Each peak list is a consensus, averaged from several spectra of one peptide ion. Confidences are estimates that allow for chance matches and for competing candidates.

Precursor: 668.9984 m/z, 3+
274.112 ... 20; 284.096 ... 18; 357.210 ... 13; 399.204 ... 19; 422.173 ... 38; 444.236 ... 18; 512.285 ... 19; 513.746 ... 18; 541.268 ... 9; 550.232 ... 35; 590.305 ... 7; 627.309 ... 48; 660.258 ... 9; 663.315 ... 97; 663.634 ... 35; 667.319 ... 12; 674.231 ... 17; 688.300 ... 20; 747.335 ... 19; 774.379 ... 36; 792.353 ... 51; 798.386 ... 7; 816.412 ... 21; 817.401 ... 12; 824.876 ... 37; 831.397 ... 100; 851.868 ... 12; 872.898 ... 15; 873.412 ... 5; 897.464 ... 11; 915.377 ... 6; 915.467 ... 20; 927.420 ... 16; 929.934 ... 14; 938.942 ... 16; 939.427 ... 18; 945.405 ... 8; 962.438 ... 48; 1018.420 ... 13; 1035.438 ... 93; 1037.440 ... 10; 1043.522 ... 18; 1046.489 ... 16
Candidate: KDITDKDVQMGFDISHR
Conf.: very strong, 99%
Next best: -
Modifications: none
Calculated monoisotopic mass: 2003.9735 Da
Share of listed intensity explained: 55%
Cleavages seen: 10 of 16
Stretches of unproven order: D2-I3, T4-D7, S15-R17
Peak labels: b3 357.210; y3 399.204; y4 512.285; b9-NH3++ 513.746; y5 627.309; parent-NH3+++ 663.315; b13++ 747.335; y6 774.379; b7-H2O 798.386; b7 816.412; y14++ 824.876; y7 831.397; y15-NH3++ 872.898; y15-NH3++ isotope 873.412; b8-H2O 897.464; b8 915.467; y16-H2O++ 929.934; y16++ 938.942; y8-NH3 945.405; y8 962.438; b9 1043.522

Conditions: The specimen is from Zea mays. The peptide ions were fragmented by CID.